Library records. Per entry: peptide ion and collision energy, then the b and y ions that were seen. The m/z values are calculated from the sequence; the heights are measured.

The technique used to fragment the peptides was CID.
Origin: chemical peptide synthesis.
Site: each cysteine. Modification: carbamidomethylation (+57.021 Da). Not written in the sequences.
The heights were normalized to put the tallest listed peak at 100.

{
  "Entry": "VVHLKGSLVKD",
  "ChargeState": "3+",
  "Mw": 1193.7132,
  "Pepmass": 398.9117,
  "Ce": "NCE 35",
  "mz_values": [199.144, 262.140, 289.195, 336.203, 361.208, 373.724, 430.266, 449.287, 467.298, 474.292, 498.795, 531.345, 548.330, 618.346, 746.441, 933.588],
  "intensity_values": [6, 2, 2, 4, 4, 1, 7, 1, 1, 1, 100, 3, 12, 3, 2, 1],
  "ion": ["b2+", "y2+", "b5++", "b3+", "y3+", "y7++", "y8++", "b4+", "b9++", "y4+", "y9++", "b10++", "y10++", "y6+", "y7+", "b9+"]
}

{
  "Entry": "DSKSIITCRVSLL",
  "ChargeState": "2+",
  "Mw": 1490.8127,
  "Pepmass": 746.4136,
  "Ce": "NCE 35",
  "mz_values": [245.186, 331.161, 418.193, 424.737, 531.277, 580.808, 581.337, 587.388, 624.324, 644.361, 645.384, 680.866, 688.900, 848.466, 905.440, 961.550, 1061.541, 1074.634, 1160.609, 1161.666, 1247.641],
  "intensity_values": [2, 3, 8, 2, 14, 11, 7, 10, 15, 14, 41, 100, 92, 49, 2, 56, 3, 21, 6, 35, 3],
  "ion": ["y2+", "b3+", "b4+", "y7++", "b5+", "b10++", "y10++", "y5+", "b11++", "b6+", "y11++", "b12++", "y12++", "y7+", "b8+", "y8+", "b9+", "y9+", "b10+", "y10+", "b11+"]
}

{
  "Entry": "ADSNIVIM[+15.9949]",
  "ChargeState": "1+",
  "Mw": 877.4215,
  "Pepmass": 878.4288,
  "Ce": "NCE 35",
  "mz_values": [279.137, 378.206, 388.146, 491.290, 501.230, 600.299, 605.333, 692.365, 713.383],
  "intensity_values": [8, 21, 3, 5, 27, 80, 1, 4, 100],
  "ion": ["y2+", "y3+", "b4+", "y4+", "b5+", "b6+", "y5+", "y6+", "b7+"]
}

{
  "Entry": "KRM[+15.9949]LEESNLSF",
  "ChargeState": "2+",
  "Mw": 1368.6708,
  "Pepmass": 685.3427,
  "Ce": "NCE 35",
  "mz_values": [253.118, 285.203, 402.208, 445.724, 480.245, 502.745, 545.323, 559.287, 567.277, 602.803, 621.295, 674.365, 803.408, 890.440, 1004.483, 1117.567, 1241.583],
  "intensity_values": [10, 2, 5, 5, 5, 18, 40, 98, 5, 100, 2, 15, 22, 8, 10, 10, 5],
  "ion": ["y2+", "b2+", "b6++", "b7++", "y4+", "b8++", "b4+", "b9++", "y5+", "b10++", "y10++", "b5+", "b6+", "b7+", "b8+", "b9+", "y10+"]
}

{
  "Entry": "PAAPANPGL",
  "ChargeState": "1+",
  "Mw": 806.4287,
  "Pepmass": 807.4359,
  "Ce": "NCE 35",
  "mz_values": [240.134, 286.176, 337.187, 400.219, 408.224, 522.267, 568.309, 619.320, 639.346, 676.341, 710.383],
  "intensity_values": [1, 6, 6, 7, 12, 76, 100, 5, 37, 9, 2],
  "ion": ["b3+", "y3+", "b4+", "y4+", "b5+", "b6+", "y6+", "b7+", "y7+", "b8+", "y8+"]
}

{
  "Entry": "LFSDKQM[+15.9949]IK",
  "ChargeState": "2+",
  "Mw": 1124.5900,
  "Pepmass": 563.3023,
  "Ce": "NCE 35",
  "mz_values": [260.197, 261.160, 332.197, 348.192, 389.710, 407.232, 433.707, 463.219, 490.250, 506.760, 535.291, 591.314, 663.386, 719.372, 778.413, 865.445, 866.408, 979.492],
  "intensity_values": [9, 18, 6, 6, 3, 12, 100, 42, 9, 67, 52, 6, 39, 9, 18, 88, 33, 21],
  "ion": ["y2+", "b2+", "y5++", "b3+", "y6++", "y3+", "b7++", "b4+", "b8++", "y8++", "y4+", "b5+", "y5+", "b6+", "y6+", "y7+", "b7+", "b8+"]
}

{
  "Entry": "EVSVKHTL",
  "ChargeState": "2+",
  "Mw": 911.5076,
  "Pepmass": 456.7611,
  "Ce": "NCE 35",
  "mz_values": [229.118, 233.150, 342.706, 370.208, 391.214, 392.240, 498.303, 597.372, 680.373, 684.404, 781.420],
  "intensity_values": [19, 31, 42, 15, 100, 31, 23, 8, 8, 88, 8],
  "ion": ["b2+", "y2+", "y6++", "y3+", "b7++", "y7++", "y4+", "y5+", "b6+", "y6+", "b7+"]
}